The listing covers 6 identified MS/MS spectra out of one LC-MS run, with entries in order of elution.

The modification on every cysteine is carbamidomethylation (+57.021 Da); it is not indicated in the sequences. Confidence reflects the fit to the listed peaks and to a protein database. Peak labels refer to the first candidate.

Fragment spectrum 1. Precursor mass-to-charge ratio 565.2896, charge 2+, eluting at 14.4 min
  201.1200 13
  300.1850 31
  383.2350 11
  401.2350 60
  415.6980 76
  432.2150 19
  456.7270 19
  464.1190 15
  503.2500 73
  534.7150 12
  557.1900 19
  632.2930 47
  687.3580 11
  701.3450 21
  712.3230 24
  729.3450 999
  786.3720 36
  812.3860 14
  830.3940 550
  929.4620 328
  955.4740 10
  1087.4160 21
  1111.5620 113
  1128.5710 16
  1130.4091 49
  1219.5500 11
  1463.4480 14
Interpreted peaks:
  432.22 y(4)
  503.25 y(5) +A
  632.29 y(6) +E
  729.35 y(7) +P
  830.39 y(8) +T
  415.70 y(8)^2+
  929.46 y(9) +V
  201.12 b(2) +SL
  300.19 b(3) +V
  401.24 b(4) +T
  955.47 b(10)
  712.32 y(7)-NH3
  812.39 y(8)-H2O
  456.73 y(9)-NH3^2+
Putative IDs:
1. SLVTPEAAGER - 0.99
Mods: none | Theoretical neutral mass: 1128.5775 Da | Bond coverage: 7 of 10

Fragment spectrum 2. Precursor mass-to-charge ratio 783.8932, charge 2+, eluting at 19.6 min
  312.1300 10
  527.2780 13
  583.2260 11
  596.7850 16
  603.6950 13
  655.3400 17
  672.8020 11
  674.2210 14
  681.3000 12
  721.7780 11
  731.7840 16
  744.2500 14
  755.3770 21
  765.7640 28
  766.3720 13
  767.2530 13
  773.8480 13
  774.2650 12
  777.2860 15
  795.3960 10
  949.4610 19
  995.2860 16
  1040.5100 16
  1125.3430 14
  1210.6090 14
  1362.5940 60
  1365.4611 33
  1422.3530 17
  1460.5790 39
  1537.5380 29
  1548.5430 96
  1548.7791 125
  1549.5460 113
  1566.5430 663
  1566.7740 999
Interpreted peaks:
  755.38 y(6)
  1040.51 y(9) +GDI
  1210.61 y(11) +GL
  655.34 y(12)^2+ +V
  527.28 b(5)
  949.46 b(9)
  795.40 b(8)-NH3
  1566.77 p
Putative IDs:
1. EQVGLGDIHTVNER - 0.90
Mods: none | Theoretical neutral mass: 1565.7798 Da | Bond coverage: 5 of 13

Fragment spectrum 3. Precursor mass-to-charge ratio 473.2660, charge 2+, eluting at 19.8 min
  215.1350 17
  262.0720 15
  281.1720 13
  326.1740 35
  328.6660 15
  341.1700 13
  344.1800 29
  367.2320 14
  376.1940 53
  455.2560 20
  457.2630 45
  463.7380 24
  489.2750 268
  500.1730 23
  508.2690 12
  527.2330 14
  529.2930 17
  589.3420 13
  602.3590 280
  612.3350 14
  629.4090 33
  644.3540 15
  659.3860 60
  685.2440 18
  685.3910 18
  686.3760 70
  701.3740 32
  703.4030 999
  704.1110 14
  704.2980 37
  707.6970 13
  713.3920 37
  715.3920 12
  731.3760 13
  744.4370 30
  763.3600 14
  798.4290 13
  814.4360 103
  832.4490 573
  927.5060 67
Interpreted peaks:
  376.19 y(3) +NSR
  489.28 y(4) +L
  602.36 y(5) +L
  703.40 y(6) +T
  832.45 y(7) +E
  344.18 b(3) +LET
  457.26 b(4) +L
  685.39 y(6)-H2O
  686.38 y(6)-NH3
  814.44 y(7)-H2O
  215.14 a(2)
Putative IDs:
1. LETLLNSR - 0.99
Mods: none | Theoretical neutral mass: 944.5291 Da | Bond coverage: 5 of 7

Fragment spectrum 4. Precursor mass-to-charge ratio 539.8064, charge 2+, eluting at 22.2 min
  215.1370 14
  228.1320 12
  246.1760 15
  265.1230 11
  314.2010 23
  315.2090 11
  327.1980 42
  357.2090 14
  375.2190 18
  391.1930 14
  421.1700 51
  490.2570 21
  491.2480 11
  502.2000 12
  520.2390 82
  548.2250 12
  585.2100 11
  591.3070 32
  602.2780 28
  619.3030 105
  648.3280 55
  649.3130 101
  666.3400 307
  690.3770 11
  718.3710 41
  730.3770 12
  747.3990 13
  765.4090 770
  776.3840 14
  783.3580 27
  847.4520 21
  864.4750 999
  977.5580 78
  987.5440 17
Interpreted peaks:
  246.18 y(2) +VK
  375.22 y(3) +E
  666.34 y(5) +QY
  765.41 y(6) +V
  864.48 y(7) +V
  977.56 y(8) +L
  215.14 b(2) +TL
  314.20 b(3) +V
  357.21 y(3)-H2O
  648.33 y(5)-H2O
  649.31 y(5)-NH3
  747.40 y(6)-H2O
  847.45 y(7)-NH3
  228.13 internal VQ
  327.20 internal VVQ
  391.19 internal VQY
  421.17 internal QYE
  520.24 internal VQYE
Putative IDs:
1. TLVVQYEVK - 0.99
Mods: none | Theoretical neutral mass: 1077.6070 Da | Bond coverage: 6 of 8

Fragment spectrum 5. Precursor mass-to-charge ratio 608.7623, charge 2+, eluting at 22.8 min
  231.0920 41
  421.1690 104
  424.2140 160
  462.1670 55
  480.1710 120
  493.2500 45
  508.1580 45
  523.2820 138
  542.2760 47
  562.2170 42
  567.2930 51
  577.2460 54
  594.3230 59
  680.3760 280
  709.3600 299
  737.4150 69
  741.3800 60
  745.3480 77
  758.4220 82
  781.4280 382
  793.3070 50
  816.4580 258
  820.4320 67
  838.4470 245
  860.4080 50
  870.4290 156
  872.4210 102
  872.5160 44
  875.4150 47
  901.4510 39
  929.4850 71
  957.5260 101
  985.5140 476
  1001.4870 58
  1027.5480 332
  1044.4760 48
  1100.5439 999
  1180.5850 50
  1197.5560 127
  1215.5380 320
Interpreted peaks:
  424.21 y(3) +YNK
  523.28 y(4) +V
  709.36 y(5) +W
  872.42 y(6) +Y
  1044.48 y(8) +DG
  508.16 b(5)
  793.31 b(7) +WV
  480.17 a(5)
Putative IDs:
1. GDDGYWVYNK - 0.90
Mods: none | Theoretical neutral mass: 1215.5197 Da | Bond coverage: 5 of 9

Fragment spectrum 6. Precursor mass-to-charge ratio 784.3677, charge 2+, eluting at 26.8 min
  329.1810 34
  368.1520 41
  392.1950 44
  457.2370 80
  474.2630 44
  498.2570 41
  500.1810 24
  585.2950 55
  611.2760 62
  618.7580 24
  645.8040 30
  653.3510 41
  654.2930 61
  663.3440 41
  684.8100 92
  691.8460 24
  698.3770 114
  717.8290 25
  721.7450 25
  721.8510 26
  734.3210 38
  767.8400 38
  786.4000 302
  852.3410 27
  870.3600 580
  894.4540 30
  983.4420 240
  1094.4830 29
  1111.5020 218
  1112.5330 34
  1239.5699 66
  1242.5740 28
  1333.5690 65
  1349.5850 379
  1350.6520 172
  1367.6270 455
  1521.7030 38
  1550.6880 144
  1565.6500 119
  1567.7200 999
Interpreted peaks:
  392.20 y(3) +NMK
  654.29 y(5) +FD
  870.36 y(7) +SE
  983.44 y(8) +I
  1111.50 y(9) +Q
  1239.57 y(10) +Q
  1367.63 y(11) +Q
  329.18 b(3) +TVQ
  457.24 b(4) +Q
  585.30 b(5) +Q
  698.38 b(6) +I
  852.34 y(7)-H2O
  1094.48 y(9)-NH3
  611.28 y(10)-H2O^2+
  1349.59 y(11)-H2O
Putative IDs:
1. TVQQQISEFDNMK - 0.99
Mods: none | Theoretical neutral mass: 1566.7348 Da | Bond coverage: 7 of 12

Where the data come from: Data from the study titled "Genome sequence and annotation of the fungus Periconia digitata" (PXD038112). Sample from Periconia digitata. Sample details: strain: Y3 (CNCM I-4278); material: mycelium. Cleaved with trypsin. The mass spectrometer used for acquisition was timsTOF Pro.